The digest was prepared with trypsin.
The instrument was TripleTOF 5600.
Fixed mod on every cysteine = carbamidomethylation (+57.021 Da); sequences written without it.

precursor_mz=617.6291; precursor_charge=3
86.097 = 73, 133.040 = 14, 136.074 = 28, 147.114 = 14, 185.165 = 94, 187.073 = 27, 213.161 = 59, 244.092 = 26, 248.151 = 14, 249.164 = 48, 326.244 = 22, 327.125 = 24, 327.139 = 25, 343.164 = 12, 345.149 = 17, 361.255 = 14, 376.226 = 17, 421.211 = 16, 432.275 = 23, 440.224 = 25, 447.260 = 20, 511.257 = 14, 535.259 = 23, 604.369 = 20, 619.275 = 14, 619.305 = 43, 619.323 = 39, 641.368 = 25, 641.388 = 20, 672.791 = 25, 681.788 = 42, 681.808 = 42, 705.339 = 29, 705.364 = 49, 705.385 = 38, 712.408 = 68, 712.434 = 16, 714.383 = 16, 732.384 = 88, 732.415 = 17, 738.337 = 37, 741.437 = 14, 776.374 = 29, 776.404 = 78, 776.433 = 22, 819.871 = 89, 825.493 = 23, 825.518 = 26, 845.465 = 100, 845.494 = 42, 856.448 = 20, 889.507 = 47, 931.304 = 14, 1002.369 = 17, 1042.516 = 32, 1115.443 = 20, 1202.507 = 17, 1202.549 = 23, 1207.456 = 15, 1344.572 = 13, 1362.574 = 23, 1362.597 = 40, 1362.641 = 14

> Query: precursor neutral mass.
The expression (m/z − 1.00728) × 3 evaluates to 1849.865 Da.

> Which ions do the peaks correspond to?
147.114 y(1) +K, 432.275 y(4) +ALT, 604.369 y(6) +TA, 741.437 y(7) +H, 856.448 y(8) +D, 1042.516 y(10) +GE, 1202.549 y(11) +C, 1362.574 y(12) +C, 681.788 y(12)++, 738.337 y(13)++ +I, 819.871 y(14)++ +Y, 213.161 b(2) +IV, 376.226 b(3) +Y, 1344.572 y(12)-H2O, 672.791 y(12)-H2O++, 185.165 a(2), 86.097 imm(L/I), 136.074 imm(Y)

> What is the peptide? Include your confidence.
#1 IVYICCGEDHTAALTK, probability 99%

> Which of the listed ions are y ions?
y1, y4, y6, y7, y8, y10, y11, y12, y13 and y14.

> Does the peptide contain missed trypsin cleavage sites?
The peptide contains none.

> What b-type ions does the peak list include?
b2 and b3.

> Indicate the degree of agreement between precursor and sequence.
The error is -2.6 ppm relative to the theoretical m/z of 617.6307.